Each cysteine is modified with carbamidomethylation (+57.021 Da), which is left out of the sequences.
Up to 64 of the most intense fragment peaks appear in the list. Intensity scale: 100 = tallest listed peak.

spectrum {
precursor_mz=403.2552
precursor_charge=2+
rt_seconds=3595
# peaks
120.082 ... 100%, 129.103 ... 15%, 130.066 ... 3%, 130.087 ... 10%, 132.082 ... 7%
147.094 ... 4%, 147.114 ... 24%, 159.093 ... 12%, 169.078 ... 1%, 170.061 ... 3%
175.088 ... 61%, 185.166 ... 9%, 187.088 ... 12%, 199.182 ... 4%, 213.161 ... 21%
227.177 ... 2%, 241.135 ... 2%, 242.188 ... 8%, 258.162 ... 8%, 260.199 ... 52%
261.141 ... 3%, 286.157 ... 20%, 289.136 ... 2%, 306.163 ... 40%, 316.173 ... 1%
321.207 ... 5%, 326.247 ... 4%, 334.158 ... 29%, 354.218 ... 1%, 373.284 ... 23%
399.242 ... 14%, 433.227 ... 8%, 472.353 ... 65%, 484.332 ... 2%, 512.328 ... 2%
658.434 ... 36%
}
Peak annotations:
- y1, 147.114
- y2, 260.199
- y3, 373.284
- y4, 472.353
- y5, 658.434
- b2, 334.158
- b3, 433.227
- y1-H2O, 129.103
- y1-NH3, 130.087
- y2-H2O, 242.188
- y5-NH3++, 321.207
- a2, 306.163
- internal VI-CO, 185.166
- internal IL-CO, 199.182
- internal VI, 213.161
- internal IL, 227.177
- internal WV-CO, 258.162
- internal WV, 286.157
- internal VIL, 326.247
- internal WVI, 399.242
- internal WVIL, 512.328
- imm F, 120.082
- imm W, 159.093
Sequence: FWVILK
How sure: 95%
Explained intensity: 83%
Observed mass: 804.496 Da
Residues whose order the peaks leave open: none

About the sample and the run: The sample was taken from Homo sapiens. Digestion protease: trypsin. For these spectra the fragmentation method was HCD.